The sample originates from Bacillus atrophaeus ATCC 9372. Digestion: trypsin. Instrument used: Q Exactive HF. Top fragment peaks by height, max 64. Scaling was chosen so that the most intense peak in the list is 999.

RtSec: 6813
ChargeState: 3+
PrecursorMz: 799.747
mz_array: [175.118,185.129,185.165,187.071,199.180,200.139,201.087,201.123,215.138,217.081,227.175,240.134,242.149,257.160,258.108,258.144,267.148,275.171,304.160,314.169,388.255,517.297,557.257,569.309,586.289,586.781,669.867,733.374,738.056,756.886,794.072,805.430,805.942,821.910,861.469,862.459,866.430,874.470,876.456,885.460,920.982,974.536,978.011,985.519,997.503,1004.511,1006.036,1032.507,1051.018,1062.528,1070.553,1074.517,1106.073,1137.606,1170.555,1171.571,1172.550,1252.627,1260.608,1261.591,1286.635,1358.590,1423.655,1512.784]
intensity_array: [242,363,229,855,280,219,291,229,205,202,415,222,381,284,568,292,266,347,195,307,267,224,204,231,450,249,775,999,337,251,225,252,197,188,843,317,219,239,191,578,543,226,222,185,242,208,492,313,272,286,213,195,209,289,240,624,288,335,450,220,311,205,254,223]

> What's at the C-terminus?
K, lysine.

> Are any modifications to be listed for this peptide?
None.

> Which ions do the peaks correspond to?
733.374: y6 | 187.071: b2 | 861.469: y7 | 885.460: y14²⁺ | 258.108: b3 | 920.982: y15²⁺ | 1006.036: y17²⁺ | 1260.608: b12 | 242.149: internal IQ | 185.129: internal LA | 275.171: y2 | 1252.627: y10 | 1032.507: b10 | 258.144: y2-NH3 | 201.087: internal EA | 1137.606: y9 | 257.160: y2-H2O | 388.255: y3 | 1423.655: b13 | 756.886: y12²⁺ | 569.309: y9²⁺ | 974.536: y8 | 794.072: prec-NH3³⁺ | 517.297: y4 | 1512.784: y12 | 200.139: internal AK | 1070.553: y18²⁺ | 1106.073: y19²⁺ | 557.257: b6 | 217.081: internal SE | 876.456: b16²⁺

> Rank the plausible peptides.
#1 GEAEGLAKEFLDYLKSEEIQK (confident)

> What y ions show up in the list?
y2, y3, y4, y6, y7, y8, y9, y10, y12, y14, y15, y17, y18 and y19.